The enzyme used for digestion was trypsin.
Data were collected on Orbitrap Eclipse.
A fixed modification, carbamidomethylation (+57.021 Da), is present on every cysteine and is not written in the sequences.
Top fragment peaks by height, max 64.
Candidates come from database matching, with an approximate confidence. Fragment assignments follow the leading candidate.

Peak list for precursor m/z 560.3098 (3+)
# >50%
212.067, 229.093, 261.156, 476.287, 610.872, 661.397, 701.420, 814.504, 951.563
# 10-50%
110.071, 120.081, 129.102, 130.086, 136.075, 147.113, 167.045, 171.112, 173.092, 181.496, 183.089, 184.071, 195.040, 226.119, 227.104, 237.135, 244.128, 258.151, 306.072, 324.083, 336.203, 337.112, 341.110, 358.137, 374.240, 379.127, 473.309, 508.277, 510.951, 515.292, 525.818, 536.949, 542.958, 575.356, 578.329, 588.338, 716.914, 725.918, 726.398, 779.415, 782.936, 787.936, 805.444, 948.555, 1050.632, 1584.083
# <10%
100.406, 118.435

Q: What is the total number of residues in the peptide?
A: 15 amino acid residues.

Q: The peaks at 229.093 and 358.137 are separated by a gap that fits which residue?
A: The residue mass of glutamate (E) is 129.043, which matches the gap of 129.044.

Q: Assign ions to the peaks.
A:
147.113 y1
261.156 y2
374.240 y3
473.309 y4
588.338 y5
701.420 y6
814.504 y7
951.563 y8
476.287 y8 2+
1050.632 y9
525.818 y9 2+
575.356 y10 2+
610.872 y11 2+
661.397 y12 2+
725.918 y13 2+
782.936 y14 2+
229.093 b2
358.137 b3
129.102 y1-H2O
130.086 y1-NH3
244.128 y2-NH3
716.914 y13-H2O 2+
212.067 b2-NH3
341.110 b3-NH3
171.112 int. AV
173.092 int. TA
237.135 int. VH
336.203 int. VVH
110.071 immonium H

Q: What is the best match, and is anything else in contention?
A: NNETAVVHLLDVLNK
Probability correct: 0.99